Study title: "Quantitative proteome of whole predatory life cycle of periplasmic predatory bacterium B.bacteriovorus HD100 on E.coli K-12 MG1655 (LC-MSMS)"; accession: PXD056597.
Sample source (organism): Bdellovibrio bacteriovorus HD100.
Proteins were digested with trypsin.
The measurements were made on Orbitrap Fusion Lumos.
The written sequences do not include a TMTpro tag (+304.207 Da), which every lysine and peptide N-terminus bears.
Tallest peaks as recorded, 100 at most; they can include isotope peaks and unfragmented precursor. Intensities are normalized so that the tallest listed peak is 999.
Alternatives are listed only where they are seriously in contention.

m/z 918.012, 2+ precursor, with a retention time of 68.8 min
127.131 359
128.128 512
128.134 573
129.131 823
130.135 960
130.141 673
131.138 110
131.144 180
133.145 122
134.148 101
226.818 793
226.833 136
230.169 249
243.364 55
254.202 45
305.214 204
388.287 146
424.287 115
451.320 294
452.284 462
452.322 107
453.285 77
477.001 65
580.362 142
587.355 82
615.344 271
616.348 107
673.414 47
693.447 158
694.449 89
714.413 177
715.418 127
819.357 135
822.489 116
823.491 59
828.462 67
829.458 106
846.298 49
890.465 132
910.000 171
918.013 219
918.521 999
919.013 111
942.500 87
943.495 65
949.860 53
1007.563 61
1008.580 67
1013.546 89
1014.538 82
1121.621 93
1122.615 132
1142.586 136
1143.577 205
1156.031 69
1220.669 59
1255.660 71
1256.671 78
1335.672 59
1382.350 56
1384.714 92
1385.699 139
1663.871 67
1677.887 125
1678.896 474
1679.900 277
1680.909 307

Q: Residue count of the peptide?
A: 10 residues long.

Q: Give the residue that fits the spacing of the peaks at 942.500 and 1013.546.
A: The residue matching the gap of 71.046 is alanine (A), residue mass 71.037.

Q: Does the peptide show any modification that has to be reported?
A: No, there is none to report.

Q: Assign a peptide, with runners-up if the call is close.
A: FYVNNAELEK
Confidence: 0.99

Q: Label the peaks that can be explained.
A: [(127.131, "reporter"), (128.128, "reporter"), (128.134, "reporter"), (129.131, "reporter"), (130.135, "reporter"), (130.141, "reporter"), (131.138, "reporter"), (131.144, "reporter"), (133.145, "reporter"), (134.148, "reporter"), (305.214, "cleaved tag"), (424.287, "a1"), (451.320, "y1"), (452.284, "b1"), (452.322, "y1 M+1"), (453.285, "b1 M+1"), (580.362, "y2"), (587.355, "a2"), (615.344, "b2"), (616.348, "b2 M+1"), (693.447, "y3"), (694.449, "y3 M+1"), (714.413, "b3"), (715.418, "b3 M+1"), (822.489, "y4"), (823.491, "y4 M+1"), (828.462, "b4"), (918.013, "p(2+)"), (942.500, "b5"), (1007.563, "y6"), (1013.546, "b6"), (1121.621, "y7"), (1142.586, "b7"), (1220.669, "y8"), (1255.660, "b8"), (1256.671, "b8 M+1"), (1384.714, "b9")]

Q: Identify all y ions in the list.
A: y1, y2, y3, y4, y6, y7 and y8.

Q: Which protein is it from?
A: DUF4403 family protein (Bd2538, Q6MK73), residues 257 to 266.

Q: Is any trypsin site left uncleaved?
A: Count: 0.